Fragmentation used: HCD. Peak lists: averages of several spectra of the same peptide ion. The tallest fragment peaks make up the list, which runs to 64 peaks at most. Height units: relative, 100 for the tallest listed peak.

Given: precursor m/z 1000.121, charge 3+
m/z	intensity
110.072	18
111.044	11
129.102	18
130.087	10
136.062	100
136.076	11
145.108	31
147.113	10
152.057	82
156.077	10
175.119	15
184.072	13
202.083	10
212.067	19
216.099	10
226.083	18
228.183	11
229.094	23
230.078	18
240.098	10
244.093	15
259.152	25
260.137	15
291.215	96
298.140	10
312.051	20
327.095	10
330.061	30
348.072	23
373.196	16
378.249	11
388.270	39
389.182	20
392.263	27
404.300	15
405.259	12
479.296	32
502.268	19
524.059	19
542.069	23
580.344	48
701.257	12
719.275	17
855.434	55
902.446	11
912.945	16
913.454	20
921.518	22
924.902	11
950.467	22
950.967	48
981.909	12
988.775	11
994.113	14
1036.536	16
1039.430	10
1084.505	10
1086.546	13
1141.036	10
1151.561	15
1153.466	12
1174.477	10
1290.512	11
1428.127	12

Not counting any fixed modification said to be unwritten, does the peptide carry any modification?
Yes. To be listed: an iTRAQ 4-plex tag on the N-terminus, an iTRAQ 4-plex tag on K12 and an iTRAQ 4-plex tag on K23.

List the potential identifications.
[iTRAQ4plex]-NNDDDINNDDGK[iTRAQ4plex]NDDDNNITSTK[iTRAQ4plex]
Certainty: 99%

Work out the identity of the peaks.
291.215 -> y1 +K[iTRAQ4plex] | 392.263 -> y2 +T | 479.296 -> y3 +S | 580.344 -> y4 +T | 921.518 -> y7 +NNI | 1036.536 -> y8 +D | 1151.561 -> y9 +D | 855.434 -> y13^2+ | 912.945 -> y14^2+ +D | 1084.505 -> y17^2+ +NND | 1141.036 -> y18^2+ +I | 259.152 -> b1 +[iTRAQ4plex]-N | 373.196 -> b2 +N | 1174.477 -> b9 | 981.909 -> b15^2+ | 1039.430 -> b16^2+ +D | 1153.466 -> b18^2+ +NN | 701.257 -> b5-NH3 | 994.113 -> p-H2O^3+ | 502.268 -> int. K[iTRAQ4plex]ND | 145.108 -> tag ion | 913.454 -> y14^2+ M+1

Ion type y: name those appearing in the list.
y1, y2, y3, y4, y7, y8, y9, y13, y14, y17 and y18.

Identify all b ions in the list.
b1, b2, b9, b15, b16 and b18.

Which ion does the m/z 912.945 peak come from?
Ion y14^2+ is the peak at m/z 912.945: the last 14 residues (DGKNDDDNNITSTK), charge 2+.